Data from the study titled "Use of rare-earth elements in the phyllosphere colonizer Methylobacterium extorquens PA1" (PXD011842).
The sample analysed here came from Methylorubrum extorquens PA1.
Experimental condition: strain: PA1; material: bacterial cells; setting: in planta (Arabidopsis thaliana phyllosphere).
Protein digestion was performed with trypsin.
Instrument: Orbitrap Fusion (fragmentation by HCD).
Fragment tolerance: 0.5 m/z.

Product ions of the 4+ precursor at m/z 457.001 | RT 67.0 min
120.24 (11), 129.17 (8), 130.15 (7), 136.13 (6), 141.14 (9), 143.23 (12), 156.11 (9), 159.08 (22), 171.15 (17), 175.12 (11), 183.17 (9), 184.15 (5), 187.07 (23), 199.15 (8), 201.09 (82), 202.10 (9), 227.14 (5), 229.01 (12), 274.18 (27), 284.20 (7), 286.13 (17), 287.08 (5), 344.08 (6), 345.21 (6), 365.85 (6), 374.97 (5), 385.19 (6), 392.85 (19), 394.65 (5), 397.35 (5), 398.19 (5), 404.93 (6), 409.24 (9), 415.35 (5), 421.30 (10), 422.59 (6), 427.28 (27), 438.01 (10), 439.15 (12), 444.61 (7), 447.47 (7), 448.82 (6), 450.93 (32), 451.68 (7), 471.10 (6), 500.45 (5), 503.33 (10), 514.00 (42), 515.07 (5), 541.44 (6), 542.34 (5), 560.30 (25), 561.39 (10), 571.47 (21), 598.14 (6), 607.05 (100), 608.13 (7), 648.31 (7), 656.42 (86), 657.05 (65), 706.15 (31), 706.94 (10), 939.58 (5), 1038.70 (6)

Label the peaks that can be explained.
y1+ (175.12); a2+ (201.09); b2+ (229.01); y2+ (274.18); b3+ (344.08); y3-H2O+ (385.19); y6++ (392.85); y11+++ (438.01); y8++ (514.00); y9++ (571.47); y10++ (607.05); y5+ (656.42); y12++ (706.15)

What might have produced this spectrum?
{"DLDAVVADLEKRPEVR": "confident, 99%"}

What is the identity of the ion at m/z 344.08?
For m/z 344.08, the assignment is b3+: the first 3 residues (DLD), charge 1+.

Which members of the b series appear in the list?
b2 and b3.

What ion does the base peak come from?
The identity of the m/z 607.05 peak is y10++: the last 10 residues (ADLEKRPEVR), charge 2+.

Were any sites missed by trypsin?
Yes: after K11 (1 in all).